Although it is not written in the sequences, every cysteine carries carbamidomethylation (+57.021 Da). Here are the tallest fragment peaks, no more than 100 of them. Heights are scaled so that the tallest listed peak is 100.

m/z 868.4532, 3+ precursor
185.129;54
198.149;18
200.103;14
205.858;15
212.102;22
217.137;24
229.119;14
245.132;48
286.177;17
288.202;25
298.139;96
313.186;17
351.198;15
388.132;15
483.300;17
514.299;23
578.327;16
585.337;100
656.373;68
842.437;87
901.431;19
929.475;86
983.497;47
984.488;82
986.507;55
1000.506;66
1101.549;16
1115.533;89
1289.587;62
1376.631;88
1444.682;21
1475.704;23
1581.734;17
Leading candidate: LMVEQTFIGATALLDASGEAPAELR - 90%
Chemical formula: C114H187N29O38S
Calculated monoisotopic mass: 2602.3313 Da
Error: +2.5 ppm
Explained intensity: 52%
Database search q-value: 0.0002
Neutral mass: 2602.338 Da
Order not shown by the fragments: L1-M2, V3-L14, G18-E19, P21-E23, L24-R25
What each peak is:
a_2: 217.137
int VE: 229.119
b_2: 245.132
int TAL: 286.177
y_2: 288.202
int EAP: 298.139
y_5: 585.337
y_6: 656.373
y_8: 842.437
y_9: 929.475
y_10: 1000.506
y_11: 1115.533
Looks chimeric with: ALFTTIAVLGAAVSGMDAAHEGFQVK/3 at m/z 868.79, with b_2 185.129, y_5 578.327, y_9 986.507, y_12 1289.587, y_13 1376.631, y_14 1475.704

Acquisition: The sample was prepared from Microbacterium sp. Sample details: strain: HG3. The protein sample was treated with trypsin for digestion. What were the spectra measured on? Q Exactive HF.